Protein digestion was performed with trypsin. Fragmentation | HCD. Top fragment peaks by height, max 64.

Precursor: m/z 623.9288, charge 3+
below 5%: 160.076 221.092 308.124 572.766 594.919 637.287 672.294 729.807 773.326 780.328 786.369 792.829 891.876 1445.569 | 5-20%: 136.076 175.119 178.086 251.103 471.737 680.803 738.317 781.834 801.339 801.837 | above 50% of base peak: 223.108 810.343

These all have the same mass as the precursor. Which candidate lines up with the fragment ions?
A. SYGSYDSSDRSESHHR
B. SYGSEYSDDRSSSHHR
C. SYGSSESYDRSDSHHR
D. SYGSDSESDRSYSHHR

D, namely SYGSDSESDRSYSHHR.

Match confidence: 99%
Explained peaks:
m/z 136.076: imm(Y)
m/z 175.119: y1
m/z 221.092: internal YG
m/z 223.108: a2
m/z 251.103: b2
m/z 308.124: b3
m/z 471.737: y7++
m/z 572.766: y9++
m/z 594.919: y15+++
m/z 637.287: y10++
m/z 672.294: y11-NH3++
m/z 680.803: y11++
m/z 729.807: y12-NH3++
m/z 738.317: y12++
m/z 773.326: y13-NH3++
m/z 781.834: y13++
m/z 786.369: y6
m/z 801.339: y14-H2O++
m/z 801.837: y14-NH3++
m/z 810.343: y14++
m/z 891.876: y15++